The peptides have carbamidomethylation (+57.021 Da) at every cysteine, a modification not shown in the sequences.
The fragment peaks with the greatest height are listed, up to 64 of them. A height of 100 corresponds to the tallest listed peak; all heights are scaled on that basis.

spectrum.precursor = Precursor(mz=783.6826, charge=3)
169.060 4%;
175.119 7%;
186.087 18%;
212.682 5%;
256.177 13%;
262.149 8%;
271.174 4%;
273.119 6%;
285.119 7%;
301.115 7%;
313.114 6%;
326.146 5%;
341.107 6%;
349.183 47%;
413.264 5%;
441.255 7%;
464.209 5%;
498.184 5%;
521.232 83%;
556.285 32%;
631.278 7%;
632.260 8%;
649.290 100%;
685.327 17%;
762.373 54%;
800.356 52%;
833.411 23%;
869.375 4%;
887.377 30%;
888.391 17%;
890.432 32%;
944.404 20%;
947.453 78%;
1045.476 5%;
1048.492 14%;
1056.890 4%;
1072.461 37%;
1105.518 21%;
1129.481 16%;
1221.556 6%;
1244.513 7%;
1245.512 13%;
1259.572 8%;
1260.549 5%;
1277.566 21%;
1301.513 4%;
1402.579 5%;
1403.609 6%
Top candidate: RVGGADEDSGQGDGTGGAIQGDSSR - confident, 99%
PTMs: none
Calculated monoisotopic mass: 2348.0225 Da
Backbone bonds with an ion: 21 of 24
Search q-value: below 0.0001
Order not fixed by the main ion series: R1-V2, G3-A5
Labelled peaks:
ion	m/z
y1	175.119
y2	262.149
y3	349.183
y4	464.209
y5	521.232
y6	649.290
y7	762.373
y8	833.411
y9	890.432
y10	947.453
y11	1048.492
y12	1105.518
y14	1277.566
b2	256.177
b5	441.255
b6	556.285
b7	685.327
b8	800.356
b9	887.377
b10	944.404
b11	1072.461
b12	1129.481
b13	1244.513
b15	1402.579
y6-H2O	631.278
y6-NH3	632.260
y14-H2O	1259.572
y14-NH3	1260.549
b9-H2O	869.375
a5	413.264
internal GQ	186.087
internal SGQ	273.119
internal QGD	301.115

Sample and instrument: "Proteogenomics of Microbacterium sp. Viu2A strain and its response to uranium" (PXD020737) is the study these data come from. Organism of origin: Microbacterium sp. The sample was digested using trypsin. Spectra were acquired on Q Exactive HF.